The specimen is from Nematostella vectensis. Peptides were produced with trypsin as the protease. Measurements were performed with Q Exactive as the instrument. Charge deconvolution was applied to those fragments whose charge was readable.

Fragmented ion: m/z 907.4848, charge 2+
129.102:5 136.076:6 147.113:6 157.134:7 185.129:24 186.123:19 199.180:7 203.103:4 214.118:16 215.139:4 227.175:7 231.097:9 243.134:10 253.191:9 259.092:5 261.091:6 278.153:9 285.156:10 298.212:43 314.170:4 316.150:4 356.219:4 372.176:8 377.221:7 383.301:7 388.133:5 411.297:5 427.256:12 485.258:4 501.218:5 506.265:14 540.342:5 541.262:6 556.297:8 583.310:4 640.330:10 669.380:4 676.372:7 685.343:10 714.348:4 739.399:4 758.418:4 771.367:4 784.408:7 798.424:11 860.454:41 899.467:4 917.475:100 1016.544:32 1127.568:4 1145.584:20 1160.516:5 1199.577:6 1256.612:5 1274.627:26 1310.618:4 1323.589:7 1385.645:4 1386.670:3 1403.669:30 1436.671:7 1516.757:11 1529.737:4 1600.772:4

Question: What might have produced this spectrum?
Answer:
  LALLEEEVGPSGIEVMK [99%]

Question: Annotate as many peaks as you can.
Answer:
y1-H2O	129.102
y1	147.113
a2	157.134
b2	185.129
int. LL-CO	199.180
int. LE-CO	215.139
int. LL	227.175
int. EE-CO	231.097
int. LE	243.134
int. EE	259.092
y2	278.153
b3	298.212
int. LLE	356.219
int. LEE	372.176
y3	377.221
a4	383.301
int. EEE	388.133
b4	411.297
int. ALLE	427.256
int. LLEE	485.258
int. LEEE	501.218
y4	506.265
b5	540.342
int. PSGIEV	583.310
b6	669.380
y6	676.372
b7	798.424
y8	860.454
y9-H2O	899.467
y9	917.475
y10	1016.544
y11-H2O	1127.568
y11	1145.584
y12-H2O	1256.612
y12	1274.627
y13	1403.669
y14	1516.757